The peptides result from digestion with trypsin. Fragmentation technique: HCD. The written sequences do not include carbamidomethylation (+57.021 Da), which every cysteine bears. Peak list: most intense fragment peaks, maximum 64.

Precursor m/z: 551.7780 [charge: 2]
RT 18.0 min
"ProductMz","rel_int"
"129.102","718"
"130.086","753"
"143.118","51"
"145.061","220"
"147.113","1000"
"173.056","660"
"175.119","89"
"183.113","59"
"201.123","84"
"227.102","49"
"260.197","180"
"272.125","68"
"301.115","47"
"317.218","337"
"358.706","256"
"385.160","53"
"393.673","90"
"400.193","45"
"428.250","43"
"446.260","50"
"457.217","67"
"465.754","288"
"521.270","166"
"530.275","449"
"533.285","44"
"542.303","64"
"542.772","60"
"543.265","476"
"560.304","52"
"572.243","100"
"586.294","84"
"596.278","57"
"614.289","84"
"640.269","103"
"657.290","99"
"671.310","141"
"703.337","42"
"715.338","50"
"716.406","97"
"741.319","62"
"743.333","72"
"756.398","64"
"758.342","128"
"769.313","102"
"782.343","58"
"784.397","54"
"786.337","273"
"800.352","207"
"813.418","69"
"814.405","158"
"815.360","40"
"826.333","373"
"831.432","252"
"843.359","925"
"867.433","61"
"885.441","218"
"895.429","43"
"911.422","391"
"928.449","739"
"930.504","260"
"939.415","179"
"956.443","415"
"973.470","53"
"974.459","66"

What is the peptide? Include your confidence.
[+43.0058]-EVDRNEGLK - firm, 99%

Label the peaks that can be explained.
129.102: y1-H2O
130.086: y1-NH3
145.061: a1
147.113: y1
173.056: b1
260.197: y2
272.125: b2
301.115: internal-NEG
317.218: y3
358.706: y6++
385.160: b6-NH3++
393.673: b6++
400.193: internal-RNE
428.250: y4-H2O
446.260: y4
457.217: internal-RNEG
465.754: y8++
542.772: parent-H2O++
543.265: parent-NH3++
560.304: y5
640.269: b5-NH3
657.290: b5
716.406: y6
758.342: a6
769.313: b6-NH3
786.337: b6
813.418: y7-H2O
814.405: y7-NH3
815.360: a7
826.333: b7-NH3
831.432: y7
843.359: b7
928.449: a8
930.504: y8
939.415: b8-NH3
956.443: b8

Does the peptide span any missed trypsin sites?
1 (after R4).